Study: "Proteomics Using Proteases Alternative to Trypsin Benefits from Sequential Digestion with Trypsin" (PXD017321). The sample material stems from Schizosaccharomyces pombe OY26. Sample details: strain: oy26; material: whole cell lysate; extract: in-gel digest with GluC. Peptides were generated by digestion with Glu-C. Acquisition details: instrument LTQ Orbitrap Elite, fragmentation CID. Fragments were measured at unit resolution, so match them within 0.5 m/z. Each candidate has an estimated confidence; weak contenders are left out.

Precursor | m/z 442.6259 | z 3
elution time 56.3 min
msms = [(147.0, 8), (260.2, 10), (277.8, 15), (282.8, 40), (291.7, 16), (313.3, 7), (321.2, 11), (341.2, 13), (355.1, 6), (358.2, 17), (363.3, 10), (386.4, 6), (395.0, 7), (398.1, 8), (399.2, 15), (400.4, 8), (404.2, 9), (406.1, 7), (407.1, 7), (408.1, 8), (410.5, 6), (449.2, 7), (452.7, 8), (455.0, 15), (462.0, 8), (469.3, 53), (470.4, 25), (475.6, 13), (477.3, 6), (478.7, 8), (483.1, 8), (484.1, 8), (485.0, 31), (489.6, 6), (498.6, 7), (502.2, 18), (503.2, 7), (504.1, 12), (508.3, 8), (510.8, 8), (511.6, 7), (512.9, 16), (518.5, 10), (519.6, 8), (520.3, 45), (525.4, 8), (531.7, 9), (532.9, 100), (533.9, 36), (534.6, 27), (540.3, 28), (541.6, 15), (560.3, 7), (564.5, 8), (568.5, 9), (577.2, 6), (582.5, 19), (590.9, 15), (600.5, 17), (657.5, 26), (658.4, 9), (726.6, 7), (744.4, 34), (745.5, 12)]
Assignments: y1 +K at 147.0 | y2 +I at 260.2 | y6 at 600.5 | y7 +G at 657.5 | y8 +S at 744.4 | b3 +RLA at 341.2 | b4 +K at 469.3 | b5 +L at 582.5 | a3 at 313.3 | y7 iso1 at 658.4 | y8 iso1 at 745.5
Candidates, best first:
* RLAKLSGGIAVIK (99%)
Modified residues: none; Formula: C60H112N18O15; Share of listed intensity explained: 21%; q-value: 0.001; Precursor neutral mass: 1324.856 Da; Peptide ends: one end was not made by the enzyme; Order taken from the database: R1-A3, G8-V11